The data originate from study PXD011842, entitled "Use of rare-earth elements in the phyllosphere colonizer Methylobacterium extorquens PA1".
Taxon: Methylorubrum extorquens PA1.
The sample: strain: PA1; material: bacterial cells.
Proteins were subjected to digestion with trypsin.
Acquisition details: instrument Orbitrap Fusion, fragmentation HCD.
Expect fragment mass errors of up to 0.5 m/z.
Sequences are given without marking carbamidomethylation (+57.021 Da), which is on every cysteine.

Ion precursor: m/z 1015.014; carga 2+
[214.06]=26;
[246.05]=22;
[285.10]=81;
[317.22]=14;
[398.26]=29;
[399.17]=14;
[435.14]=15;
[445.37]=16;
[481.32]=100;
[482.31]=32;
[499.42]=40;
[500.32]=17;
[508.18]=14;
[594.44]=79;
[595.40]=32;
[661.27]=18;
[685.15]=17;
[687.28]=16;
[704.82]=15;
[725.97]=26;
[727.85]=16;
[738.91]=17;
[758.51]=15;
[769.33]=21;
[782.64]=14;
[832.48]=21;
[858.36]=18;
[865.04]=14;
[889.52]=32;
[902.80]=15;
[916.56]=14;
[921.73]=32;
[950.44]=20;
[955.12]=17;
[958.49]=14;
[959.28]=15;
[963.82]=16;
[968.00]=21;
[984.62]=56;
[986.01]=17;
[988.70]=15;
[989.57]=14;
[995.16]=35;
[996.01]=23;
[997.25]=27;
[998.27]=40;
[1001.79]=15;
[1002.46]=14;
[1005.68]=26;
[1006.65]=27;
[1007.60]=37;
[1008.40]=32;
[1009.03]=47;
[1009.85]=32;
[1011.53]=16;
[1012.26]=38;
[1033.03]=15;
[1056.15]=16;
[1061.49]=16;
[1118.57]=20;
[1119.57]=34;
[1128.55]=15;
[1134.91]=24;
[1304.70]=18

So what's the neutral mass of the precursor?
The neutral mass is 2028.013 Da, from (m/z − 1.00728) × 2.

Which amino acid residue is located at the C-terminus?
R, arginine.

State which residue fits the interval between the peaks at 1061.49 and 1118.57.
The distance between the peaks is 57.08, which fits the residue mass of glycine (G), 57.02.

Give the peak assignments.
481.32 (b5-H2O) | 285.10 (b3) | 594.44 (b6-H2O) | 499.42 (b5) | 1007.60 (b11-H2O) | 889.52 (y9) | 482.31 (b5-H2O M+1) | 595.40 (b6-H2O M+1) | 398.26 (b4) | 214.06 (b2) | 246.05 (y2) | 1118.57 (y12) | 950.44 (b10-H2O) | 1304.70 (y14) | 661.27 (y7) | 500.32 (b5 M+1) | 445.37 (y5) | 1061.49 (y11) | 317.22 (y3)

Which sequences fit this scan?
(+43.01)-AVALTLLDAGGDLDDTGAAAR
Match probability: 90%

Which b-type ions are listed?
b2, b3, b4 and b5.

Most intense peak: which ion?
The peak at m/z 481.32 is b5-H2O: the first 5 residues (AVALT), charge 1+ after loss of water.